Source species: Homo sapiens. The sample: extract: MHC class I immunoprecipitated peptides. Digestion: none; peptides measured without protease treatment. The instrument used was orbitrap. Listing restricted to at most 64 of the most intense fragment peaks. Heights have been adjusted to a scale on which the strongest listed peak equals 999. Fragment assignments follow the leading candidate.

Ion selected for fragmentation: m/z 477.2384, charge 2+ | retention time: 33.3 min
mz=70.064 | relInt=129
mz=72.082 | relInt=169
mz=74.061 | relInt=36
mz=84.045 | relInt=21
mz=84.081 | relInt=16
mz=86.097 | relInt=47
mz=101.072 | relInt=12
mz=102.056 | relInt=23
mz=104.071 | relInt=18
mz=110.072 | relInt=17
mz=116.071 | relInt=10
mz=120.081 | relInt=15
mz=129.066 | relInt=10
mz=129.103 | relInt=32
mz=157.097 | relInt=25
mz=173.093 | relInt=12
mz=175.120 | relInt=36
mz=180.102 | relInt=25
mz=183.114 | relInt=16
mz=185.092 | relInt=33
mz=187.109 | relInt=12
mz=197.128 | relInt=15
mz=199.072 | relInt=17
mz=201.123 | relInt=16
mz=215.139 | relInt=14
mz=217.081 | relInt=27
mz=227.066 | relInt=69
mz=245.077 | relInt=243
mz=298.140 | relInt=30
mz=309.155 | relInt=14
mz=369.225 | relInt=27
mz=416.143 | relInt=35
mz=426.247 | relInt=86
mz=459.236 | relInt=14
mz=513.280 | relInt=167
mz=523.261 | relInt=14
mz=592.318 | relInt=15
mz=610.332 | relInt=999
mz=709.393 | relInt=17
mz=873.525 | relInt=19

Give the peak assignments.
175.120,y1
369.225,y3
426.247,y4
513.280,y5
610.332,y6
245.077,b2
592.318,y6-H2O
227.066,b2-H2O
102.056,a1
217.081,a2
157.097,internal PS-CO
185.092,internal PS
197.128,internal VP
70.064,immonium P
72.082,immonium V
84.045,immonium E-H2O

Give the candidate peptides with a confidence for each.
1. EDVPSGPPR [confident, 99%]